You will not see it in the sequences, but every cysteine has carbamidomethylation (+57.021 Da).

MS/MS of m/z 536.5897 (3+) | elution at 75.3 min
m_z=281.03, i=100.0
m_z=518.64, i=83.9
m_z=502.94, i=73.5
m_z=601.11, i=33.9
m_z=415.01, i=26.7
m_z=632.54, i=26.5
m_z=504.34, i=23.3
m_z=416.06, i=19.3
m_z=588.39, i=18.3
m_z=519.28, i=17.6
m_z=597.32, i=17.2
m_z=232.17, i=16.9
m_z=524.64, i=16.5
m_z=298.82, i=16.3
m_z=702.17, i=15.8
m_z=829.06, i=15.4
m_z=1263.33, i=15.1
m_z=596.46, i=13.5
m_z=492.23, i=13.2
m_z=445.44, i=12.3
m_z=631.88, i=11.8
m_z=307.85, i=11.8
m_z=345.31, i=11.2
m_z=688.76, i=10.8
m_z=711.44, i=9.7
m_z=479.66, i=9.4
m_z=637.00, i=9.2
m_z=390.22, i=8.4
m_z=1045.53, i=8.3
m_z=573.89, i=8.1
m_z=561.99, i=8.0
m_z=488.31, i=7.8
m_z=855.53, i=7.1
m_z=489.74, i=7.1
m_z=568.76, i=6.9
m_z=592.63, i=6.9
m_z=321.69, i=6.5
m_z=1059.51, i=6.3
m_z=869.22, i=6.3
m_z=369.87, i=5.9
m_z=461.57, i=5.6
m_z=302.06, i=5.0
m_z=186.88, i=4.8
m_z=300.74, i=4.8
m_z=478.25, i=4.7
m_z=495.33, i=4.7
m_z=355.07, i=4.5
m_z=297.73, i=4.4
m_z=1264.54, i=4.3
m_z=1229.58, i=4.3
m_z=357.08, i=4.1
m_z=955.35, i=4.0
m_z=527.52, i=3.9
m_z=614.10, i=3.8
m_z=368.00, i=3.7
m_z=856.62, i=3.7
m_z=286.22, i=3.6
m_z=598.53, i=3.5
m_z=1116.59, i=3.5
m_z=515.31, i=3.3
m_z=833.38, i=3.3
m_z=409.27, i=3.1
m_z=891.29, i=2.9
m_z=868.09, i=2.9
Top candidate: GEDIGEDLFSEALGR 0.99
Chemical formula: C68H106N18O27
Monoisotopic mass: 1606.7475 Da
Mass error: -0.1 ppm
Share of listed intensity explained: 33%
Backbone bonds with an ion: 9 of 14
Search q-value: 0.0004
Species: Homo sapiens
Neutral mass: 1606.747 Da
Fragment annotation:
m_z=281.03, i=100.0, ann=?
m_z=518.64, i=83.9, ann=?
m_z=502.94, i=73.5, ann=?
m_z=601.11, i=33.9, ann=b6+
m_z=415.01, i=26.7, ann=b4+ or b8++
m_z=632.54, i=26.5, ann=b12++
m_z=504.34, i=23.3, ann=y9++
m_z=416.06, i=19.3, ann=?
m_z=588.39, i=18.3, ann=?
m_z=519.28, i=17.6, ann=?
m_z=597.32, i=17.2, ann=y11++
m_z=232.17, i=16.9, ann=y2+
m_z=524.64, i=16.5, ann=?
m_z=298.82, i=16.3, ann=?
m_z=702.17, i=15.8, ann=y13-H2O++
m_z=829.06, i=15.4, ann=b8+
m_z=1263.33, i=15.1, ann=b12+
m_z=596.46, i=13.5, ann=b11++
m_z=492.23, i=13.2, ann=?
m_z=445.44, i=12.3, ann=?
m_z=631.88, i=11.8, ann=?
m_z=307.85, i=11.8, ann=?
m_z=345.31, i=11.2, ann=y3+
m_z=688.76, i=10.8, ann=b13++
m_z=711.44, i=9.7, ann=y13++
m_z=479.66, i=9.4, ann=b9-H2O++
m_z=637.00, i=9.2, ann=?
m_z=390.22, i=8.4, ann=y7++
m_z=1045.53, i=8.3, ann=?
m_z=573.89, i=8.1, ann=?
m_z=561.99, i=8.0, ann=?
m_z=488.31, i=7.8, ann=?
m_z=855.53, i=7.1, ann=?
m_z=489.74, i=7.1, ann=?
m_z=568.76, i=6.9, ann=y10++
m_z=592.63, i=6.9, ann=?
m_z=321.69, i=6.5, ann=?
m_z=1059.51, i=6.3, ann=?
m_z=869.22, i=6.3, ann=?
m_z=369.87, i=5.9, ann=?
m_z=461.57, i=5.6, ann=?
m_z=302.06, i=5.0, ann=b3+
m_z=186.88, i=4.8, ann=b2+
m_z=300.74, i=4.8, ann=?
m_z=478.25, i=4.7, ann=?
m_z=495.33, i=4.7, ann=?
m_z=355.07, i=4.5, ann=?
m_z=297.73, i=4.4, ann=?
m_z=1264.54, i=4.3, ann=?
m_z=1229.58, i=4.3, ann=?
m_z=357.08, i=4.1, ann=?
m_z=955.35, i=4.0, ann=?
m_z=527.52, i=3.9, ann=?
m_z=614.10, i=3.8, ann=y6-H2O+
m_z=368.00, i=3.7, ann=?
m_z=856.62, i=3.7, ann=?
m_z=286.22, i=3.6, ann=?
m_z=598.53, i=3.5, ann=?
m_z=1116.59, i=3.5, ann=?
m_z=515.31, i=3.3, ann=?
m_z=833.38, i=3.3, ann=?
m_z=409.27, i=3.1, ann=?
m_z=891.29, i=2.9, ann=?
m_z=868.09, i=2.9, ann=?

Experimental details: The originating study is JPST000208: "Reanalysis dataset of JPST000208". This one is from Homo sapiens. Recorded for this sample: material: cultured cells; health: colorectal cancer; mixed cell lines: SW480 (non-metastatic) and SW620 (metastatic). The proteins underwent trypsin digestion. Spectra from LTQ Orbitrap Velos. Low-resolution MS/MS; allow 0.5 m/z on fragment masses.